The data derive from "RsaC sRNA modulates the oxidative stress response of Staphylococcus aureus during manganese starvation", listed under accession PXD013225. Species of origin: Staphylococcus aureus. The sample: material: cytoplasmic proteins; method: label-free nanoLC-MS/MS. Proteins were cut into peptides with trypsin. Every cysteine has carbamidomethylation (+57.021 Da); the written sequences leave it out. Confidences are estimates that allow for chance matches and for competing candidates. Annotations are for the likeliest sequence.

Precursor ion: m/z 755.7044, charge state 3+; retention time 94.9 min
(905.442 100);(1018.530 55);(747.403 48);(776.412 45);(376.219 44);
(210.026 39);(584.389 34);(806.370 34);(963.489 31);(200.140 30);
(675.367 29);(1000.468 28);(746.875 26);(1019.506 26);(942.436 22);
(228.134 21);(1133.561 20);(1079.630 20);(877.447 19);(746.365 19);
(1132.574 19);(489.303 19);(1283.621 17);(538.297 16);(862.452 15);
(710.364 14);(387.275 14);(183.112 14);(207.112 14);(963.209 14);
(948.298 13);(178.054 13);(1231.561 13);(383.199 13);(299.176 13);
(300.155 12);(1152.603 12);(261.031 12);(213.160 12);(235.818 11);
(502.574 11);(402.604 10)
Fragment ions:
376.219 → y3+ +TQK
489.303 → y4+ +I
675.367 → y6+ +GE
776.412 → y7+ +T
1019.506 → y9+ +NE
1133.561 → y10+ +N
806.370 → b6+
905.442 → b7+ +V
1018.530 → b8+ +I
1132.574 → b9+ +N
877.447 → a7+
300.155 → int(GEI)
ID: YEDREIVINNNETGEITQK (99%)
Modifications: none; Monoisotopic mass: 2264.0921 Da; Precursor mass error: -0.3 ppm; Matched intensity: 42%; Bonds covered: 9 of 18; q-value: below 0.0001; Measured neutral mass: 2264.091 Da